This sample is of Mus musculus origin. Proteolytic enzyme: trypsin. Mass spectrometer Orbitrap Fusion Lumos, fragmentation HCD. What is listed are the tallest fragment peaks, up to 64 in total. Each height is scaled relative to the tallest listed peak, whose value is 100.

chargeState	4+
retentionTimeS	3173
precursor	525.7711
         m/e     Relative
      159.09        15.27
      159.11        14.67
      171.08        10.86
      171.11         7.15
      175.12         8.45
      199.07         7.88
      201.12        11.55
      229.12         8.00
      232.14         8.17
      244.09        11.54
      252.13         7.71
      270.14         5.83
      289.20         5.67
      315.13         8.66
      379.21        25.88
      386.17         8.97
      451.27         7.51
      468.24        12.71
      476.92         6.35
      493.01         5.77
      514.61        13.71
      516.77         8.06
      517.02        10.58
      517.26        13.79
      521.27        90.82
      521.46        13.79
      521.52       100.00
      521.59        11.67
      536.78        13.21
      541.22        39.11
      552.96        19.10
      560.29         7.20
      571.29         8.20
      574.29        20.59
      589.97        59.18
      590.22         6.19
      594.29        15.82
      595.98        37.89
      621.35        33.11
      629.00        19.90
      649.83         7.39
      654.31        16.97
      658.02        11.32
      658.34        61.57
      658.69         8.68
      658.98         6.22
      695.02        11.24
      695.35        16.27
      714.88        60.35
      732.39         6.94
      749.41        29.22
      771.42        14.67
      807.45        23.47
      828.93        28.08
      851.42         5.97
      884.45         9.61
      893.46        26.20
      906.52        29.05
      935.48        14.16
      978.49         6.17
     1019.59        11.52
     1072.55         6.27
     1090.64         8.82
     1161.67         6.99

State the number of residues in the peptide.
It contains 16 residues.

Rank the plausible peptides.
QSVEDILKDHWQK[GG]FGR
Confidence in the match: secure

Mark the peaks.
159.09: imm W, 175.12: y(1)+, 199.07: b(2)-NH3+, 201.12: internal VE-CO, 229.12: internal VE, 232.14: y(2)+, 379.21: y(3)+, 468.24: y(6)++, 476.92: y(10)+++, 514.61: y(11)+++, 521.27: precursor-H2O++++, 521.52: precursor-NH3++++, 536.78: y(7)++, 541.22: b(5)-H2O+, 552.96: y(12)+++, 574.29: b(10)-H2O++, 594.29: y(8)++, 595.98: y(13)+++, 621.35: y(4)+, 629.00: y(14)+++, 649.83: y(9)-NH3++, 654.31: b(6)-H2O+, 658.34: y(9)++, 714.88: y(10)++, 732.39: y(5)-NH3+, 749.41: y(5)+, 771.42: y(11)++, 828.93: y(12)++, 884.45: y(13)-H2O++, 893.46: y(13)++, 935.48: y(6)+, 1072.55: y(7)+

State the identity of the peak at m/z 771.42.
The ion at m/z 771.42 is y(11)++, corresponding to the last 11 residues (ILKDHWQKFGR), charge 2+.

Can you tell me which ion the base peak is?
Ion: precursor-NH3++++. m/z: 521.52. Corresponds to the whole peptide after loss of ammonia.

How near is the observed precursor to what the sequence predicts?
Calculated m/z: 525.7710; error: +0.2 ppm.

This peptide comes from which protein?
Phosphoglucomutase-1 (Pgm1, Q9D0F9), residues 407 to 422.